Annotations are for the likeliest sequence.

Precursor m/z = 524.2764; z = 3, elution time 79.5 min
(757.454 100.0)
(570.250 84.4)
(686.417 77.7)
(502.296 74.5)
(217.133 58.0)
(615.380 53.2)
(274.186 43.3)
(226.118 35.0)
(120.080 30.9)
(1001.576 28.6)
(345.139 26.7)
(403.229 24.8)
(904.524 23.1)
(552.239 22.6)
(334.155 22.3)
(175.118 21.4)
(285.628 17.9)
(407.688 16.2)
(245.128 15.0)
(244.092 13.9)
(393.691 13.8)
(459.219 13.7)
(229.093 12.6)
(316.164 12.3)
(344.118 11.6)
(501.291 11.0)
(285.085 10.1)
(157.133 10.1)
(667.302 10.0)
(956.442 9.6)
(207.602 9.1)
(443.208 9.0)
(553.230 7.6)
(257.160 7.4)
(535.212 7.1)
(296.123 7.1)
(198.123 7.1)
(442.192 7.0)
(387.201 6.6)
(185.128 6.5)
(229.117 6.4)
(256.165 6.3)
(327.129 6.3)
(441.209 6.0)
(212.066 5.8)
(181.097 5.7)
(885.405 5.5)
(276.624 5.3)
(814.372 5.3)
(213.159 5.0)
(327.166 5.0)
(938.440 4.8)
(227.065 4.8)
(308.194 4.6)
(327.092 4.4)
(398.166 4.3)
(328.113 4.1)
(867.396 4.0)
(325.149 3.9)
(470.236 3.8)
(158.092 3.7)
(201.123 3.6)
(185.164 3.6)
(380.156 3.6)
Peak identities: 175.118 -> y1 +R | 274.186 -> y2 +V | 403.229 -> y3 +E | 502.296 -> y4 +V | 615.380 -> y5 +I | 308.194 -> y5 2+ | 686.417 -> y6 +A | 757.454 -> y7 +A | 904.524 -> y8 +F | 1001.576 -> y9 +P | 501.291 -> y9 2+ | 244.092 -> b2 +QD | 345.139 -> b3 +T | 442.192 -> b4 +P | 570.250 -> b5 +Q | 667.302 -> b6 +P | 814.372 -> b7 +F | 885.405 -> b8 +A | 956.442 -> b9 +A | 158.092 -> y1-NH3 | 257.160 -> y2-NH3 | 227.065 -> b2-NH3 | 327.129 -> b3-H2O | 328.113 -> b3-NH3 | 552.239 -> b5-H2O | 867.396 -> b8-H2O | 938.440 -> b9-H2O | 157.133 -> int. AI-CO | 185.128 -> int. AI | 185.164 -> int. IV-CO | 198.123 -> int. PQ-CO | 201.123 -> int. VE-CO | 213.159 -> int. IV | 217.133 -> int. PF-CO | 226.118 -> int. PQ | 229.117 -> int. VE | 245.128 -> int. PF | 256.165 -> int. AAI | 316.164 -> int. PFA | 327.166 -> int. TPQ | 387.201 -> int. PFAA | 470.236 -> int. PQPF | 120.080 -> immonium F
First choice: QDTPQPFAAIVEVR (confidence 99%)
Formula: C70H111N19O22
Calculated mass: 1569.8151 Da
Mass error: -4.9 ppm
From protein: Uncharacterized protein (NVIE_016740, A0A060HS03)
Position in protein: 1126-1139
Measured neutral mass: 1569.807 Da

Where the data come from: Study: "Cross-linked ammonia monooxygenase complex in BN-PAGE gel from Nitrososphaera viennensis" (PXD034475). Species sampled: Nitrososphaera viennensis EN76. Experimental condition: strain: EN76; material: membrane protein complex (ammonia monooxygenase band); treatment: DSSO cross-linking; medium: freshwater medium with ammonium chloride and pyruvate, continuous culture; extract: DDM membrane extract, BN-PAGE band 7. Proteins were cut into peptides with trypsin. Instrument: Q Exactive HF, HCD.